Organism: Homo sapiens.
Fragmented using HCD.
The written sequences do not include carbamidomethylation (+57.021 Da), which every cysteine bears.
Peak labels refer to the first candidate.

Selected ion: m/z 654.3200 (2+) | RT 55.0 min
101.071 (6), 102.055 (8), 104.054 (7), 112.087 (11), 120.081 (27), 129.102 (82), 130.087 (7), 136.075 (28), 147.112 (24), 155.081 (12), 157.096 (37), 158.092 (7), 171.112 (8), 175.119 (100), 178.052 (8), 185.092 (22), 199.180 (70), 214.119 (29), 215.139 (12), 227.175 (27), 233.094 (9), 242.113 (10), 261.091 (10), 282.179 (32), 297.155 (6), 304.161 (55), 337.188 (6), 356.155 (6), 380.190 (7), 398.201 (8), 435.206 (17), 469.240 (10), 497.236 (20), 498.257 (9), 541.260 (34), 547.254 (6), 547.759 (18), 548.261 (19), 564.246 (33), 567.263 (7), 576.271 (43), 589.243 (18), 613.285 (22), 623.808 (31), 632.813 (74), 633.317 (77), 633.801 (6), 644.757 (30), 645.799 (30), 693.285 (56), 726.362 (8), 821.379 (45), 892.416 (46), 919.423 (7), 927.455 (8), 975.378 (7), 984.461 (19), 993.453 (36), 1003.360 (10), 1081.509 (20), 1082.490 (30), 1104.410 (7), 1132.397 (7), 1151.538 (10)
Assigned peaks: 175.119 y1 +R; 304.161 y2 +E; 435.206 y3 +M; 564.246 y4 +E; 693.285 y5 +E; 821.379 y6 +K; 892.416 y7 +A; 497.236 y8²⁺ +T; 547.759 y9²⁺ +T; 1151.538 y10 +G; 576.271 y10²⁺; 157.096 b1 +[Carbamyl]-L; 214.119 b2 +G; 567.263 b10²⁺; 158.092 y1-NH3; 297.155 b3-H2O; 398.201 b4-H2O; 469.240 b5-H2O; 129.102 a1; 645.799 prec-NH3²⁺; 233.094 EM-CO internal; 261.091 EM internal; 102.055 imm(E); 104.054 imm(M); 112.087 imm(R-NH3); 548.261 y9²⁺ isotope
ID: [Carbamyl]-LGTTAKEEMER - fairly confident
PTMs: carbamylation on the N-terminus | Chemical formula: C52H90N16O21S | Calculated mass: 1306.6187 Da | Share of listed intensity explained: 48% | Bonds covered: 10 of 10 | Source protein: Succinate dehydrogenase cytochrome b560 subunit, mitochondrial (SDHC, Q99643) | Organism: Homo sapiens | Observed mass: 1306.625 Da | Order not fixed by the main ion series: none